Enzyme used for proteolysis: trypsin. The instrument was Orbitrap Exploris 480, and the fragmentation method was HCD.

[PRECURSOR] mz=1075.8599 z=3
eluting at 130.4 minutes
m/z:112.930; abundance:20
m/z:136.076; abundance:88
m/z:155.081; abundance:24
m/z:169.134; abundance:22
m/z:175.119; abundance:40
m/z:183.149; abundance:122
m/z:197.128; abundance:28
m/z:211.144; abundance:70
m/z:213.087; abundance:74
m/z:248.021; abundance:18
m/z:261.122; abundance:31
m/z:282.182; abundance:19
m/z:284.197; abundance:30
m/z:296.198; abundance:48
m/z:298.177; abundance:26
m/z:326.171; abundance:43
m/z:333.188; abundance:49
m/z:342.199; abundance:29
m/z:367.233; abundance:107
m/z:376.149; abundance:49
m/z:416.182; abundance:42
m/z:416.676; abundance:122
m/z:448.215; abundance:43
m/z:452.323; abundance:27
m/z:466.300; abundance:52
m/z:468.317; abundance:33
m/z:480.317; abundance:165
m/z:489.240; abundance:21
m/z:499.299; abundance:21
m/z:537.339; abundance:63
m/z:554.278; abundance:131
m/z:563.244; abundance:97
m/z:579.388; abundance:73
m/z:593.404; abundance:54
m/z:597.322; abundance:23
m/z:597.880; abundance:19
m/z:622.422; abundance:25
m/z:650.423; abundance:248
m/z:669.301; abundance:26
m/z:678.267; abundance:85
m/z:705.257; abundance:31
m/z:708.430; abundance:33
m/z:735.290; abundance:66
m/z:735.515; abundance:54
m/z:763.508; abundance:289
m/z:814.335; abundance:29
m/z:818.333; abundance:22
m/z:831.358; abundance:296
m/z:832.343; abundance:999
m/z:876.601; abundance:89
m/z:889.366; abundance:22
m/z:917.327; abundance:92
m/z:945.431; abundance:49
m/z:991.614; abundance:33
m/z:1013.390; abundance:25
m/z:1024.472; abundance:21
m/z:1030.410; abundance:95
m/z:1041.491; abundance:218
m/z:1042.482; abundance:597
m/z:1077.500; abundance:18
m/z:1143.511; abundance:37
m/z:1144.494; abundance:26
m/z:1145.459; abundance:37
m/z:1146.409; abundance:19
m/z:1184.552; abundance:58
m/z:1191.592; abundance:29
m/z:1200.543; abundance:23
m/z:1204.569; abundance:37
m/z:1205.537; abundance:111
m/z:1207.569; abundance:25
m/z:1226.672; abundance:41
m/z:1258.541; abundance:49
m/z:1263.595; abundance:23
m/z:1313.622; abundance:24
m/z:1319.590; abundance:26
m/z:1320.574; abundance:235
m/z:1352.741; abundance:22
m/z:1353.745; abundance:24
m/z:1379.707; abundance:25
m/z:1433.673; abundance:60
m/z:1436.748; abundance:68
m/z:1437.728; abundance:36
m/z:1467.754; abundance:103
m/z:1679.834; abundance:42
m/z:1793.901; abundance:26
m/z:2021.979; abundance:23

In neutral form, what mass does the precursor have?
(m/z − 1.00728) × 3 = 3224.558 Da.

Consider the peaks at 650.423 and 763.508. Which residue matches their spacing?
The match is leucine or isoleucine (L/I): gap 113.085, residue mass 113.084.

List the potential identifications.
LGIPVVAIIDSNC[Carbamidomethyl]DPDLIDYPIPGN[Deamidated]DDASR
ID confidence: very high, 99%

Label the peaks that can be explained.
imm. Y at 136.076 | internal PG at 155.081 | internal PV-CO at 169.134 | y1 at 175.119 | internal IP-CO at 183.149 | internal PV at 197.128 | internal IP at 211.144 | internal DP at 213.087 | internal YP at 261.122 | b3 at 284.197 | internal PVV at 296.198 | internal PDL at 326.171 | y3 at 333.188 | internal GIPV at 367.233 | internal DYP at 376.149 | y8^2+ at 416.676 | y4 at 448.215 | a5 at 452.323 | b5 at 480.317 | y5 at 563.244 | b6 at 579.388 | internal PVVAII at 593.404 | b7 at 650.423 | y6 at 678.267 | y7 at 735.290 | a8 at 735.515 | b8 at 763.508 | y8-H2O at 814.335 | y8 at 832.343 | b9 at 876.601 | y9 at 945.431 | b10 at 991.614 | y10-H2O at 1024.472 | y10 at 1042.482 | y11 at 1205.537 | y12 at 1320.574 | b14 at 1467.754 | b16 at 1679.834

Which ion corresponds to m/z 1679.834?
Peak m/z 1679.834 -> b16: the first 16 residues (LGIPVVAIIDSNCDPD), charge 1+.

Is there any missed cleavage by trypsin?
No, none.